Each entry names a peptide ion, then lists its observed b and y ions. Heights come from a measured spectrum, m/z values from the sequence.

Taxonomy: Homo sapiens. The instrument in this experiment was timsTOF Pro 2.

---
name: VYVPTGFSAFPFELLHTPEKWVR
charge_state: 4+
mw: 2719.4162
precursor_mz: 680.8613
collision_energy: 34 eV
msms:
  407.732: 100  # y6++
  458.256: 50  # y7++
  588.362: 58  # y4+
  639.870: 28  # y10++
  764.398: 80  # b7+
  814.457: 29  # y6+
  826.451: 68  # y13++
  899.986: 41  # y14++
  1052.554: 38  # y17++
  1052.564: 27  # y8+
  1131.589: 53  # y19++
  1165.648: 29  # y9+

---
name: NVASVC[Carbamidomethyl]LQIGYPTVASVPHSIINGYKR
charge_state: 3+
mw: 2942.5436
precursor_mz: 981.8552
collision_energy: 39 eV
msms:
  285.156: 100  # b3+
  372.188: 33  # b4+
  471.256: 46  # b5+
  523.299: 33  # y4+
  544.304: 39  # y9++
  592.830: 79  # y10++
  631.287: 49  # b6+
  642.365: 86  # y11++
  721.399: 81  # y13++
  744.371: 14  # b7+
  750.426: 64  # y6+
  869.984: 40  # y16++
  872.429: 57  # b8+
  950.542: 36  # y8+
  951.515: 34  # y17++
  980.026: 84  # y18++
  985.514: 57  # b9+
  1036.568: 37  # y19++
  1042.535: 54  # b10+
  1100.597: 74  # y20++
  1157.139: 39  # y21++
  1184.653: 74  # y10+
  1205.598: 16  # b11+
  1237.155: 79  # y22++
  1239.644: 71  # b24++
  1286.689: 33  # y23++
  1330.205: 40  # y24++
  1365.723: 33  # y25++

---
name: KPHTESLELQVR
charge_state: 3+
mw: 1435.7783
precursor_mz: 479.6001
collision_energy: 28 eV
msms:
  175.119: 85  # y1+
  226.155: 31  # b2+
  274.187: 72  # y2+
  322.690: 50  # y5++
  340.672: 62  # b6++
  363.214: 30  # b3+
  402.246: 100  # y3+
  515.330: 55  # y4+
  593.304: 85  # b5+
  644.373: 38  # y5+
  680.336: 32  # b6+
  757.457: 12  # y6+
  793.420: 66  # b7+
  844.489: 52  # y7+
  922.463: 36  # b8+
  1074.579: 11  # y9+

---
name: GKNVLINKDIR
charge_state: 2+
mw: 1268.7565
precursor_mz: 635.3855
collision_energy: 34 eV
msms:
  288.203: 70  # y2+
  300.167: 49  # b3+
  399.235: 43  # b4+
  403.230: 52  # y3+
  512.319: 23  # b5+
  531.325: 51  # y4+
  625.403: 23  # b6+
  645.368: 100  # y5+
  739.446: 11  # b7+
  758.452: 12  # y6+
  867.541: 11  # b8+
  871.536: 71  # y7+
  970.604: 69  # y8+
  982.568: 45  # b9+
  1084.647: 47  # y9+

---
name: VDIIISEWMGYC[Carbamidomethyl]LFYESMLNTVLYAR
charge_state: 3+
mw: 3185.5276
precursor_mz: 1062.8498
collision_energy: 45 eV
msms:
  328.187: 100  # b3+
  409.219: 37  # y3+
  441.271: 78  # b4+
  522.303: 40  # y4+
  554.355: 43  # b5+
  621.372: 45  # y5+
  722.420: 37  # y6+
  730.366: 15  # y12++
  770.429: 38  # b7+
  836.462: 37  # y7+
  940.458: 37  # y15++
  949.547: 15  # y8+
  956.509: 55  # b8+
  1080.587: 40  # y9+
  1087.549: 82  # b9+
  1144.571: 32  # b10+
  1167.619: 37  # y10+
  1459.725: 18  # y12+
  1606.793: 17  # y13+

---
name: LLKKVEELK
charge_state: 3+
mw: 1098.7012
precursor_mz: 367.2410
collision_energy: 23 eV
msms:
  437.274: 92  # y7++
  518.282: 49  # y4+
  617.350: 49  # y5+
  745.445: 96  # y6+
  873.540: 100  # y7+

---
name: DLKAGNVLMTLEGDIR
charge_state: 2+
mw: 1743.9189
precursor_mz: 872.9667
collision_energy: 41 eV
msms:
  428.250: 45  # b4+
  460.251: 100  # y4+
  485.272: 32  # b5+
  589.294: 32  # y5+
  599.315: 43  # b6+
  702.378: 30  # y6+
  934.466: 14  # y8+
  1047.550: 53  # y9+
  1146.619: 36  # y10+
  1388.720: 81  # y13+

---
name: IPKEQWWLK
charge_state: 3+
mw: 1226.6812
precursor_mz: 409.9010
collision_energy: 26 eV
msms:
  446.276: 60  # y3+
  557.806: 100  # y8++
  632.355: 61  # y4+
  968.499: 65  # b7+
  1017.552: 86  # y7+

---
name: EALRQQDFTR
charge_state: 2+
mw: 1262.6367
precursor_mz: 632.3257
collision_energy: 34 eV
msms:
  423.235: 100  # y3+
  470.272: 22  # b4+
  538.262: 80  # y4+
  666.321: 47  # y5+
  726.389: 35  # b6+
  794.379: 9  # y6+
  841.416: 22  # b7+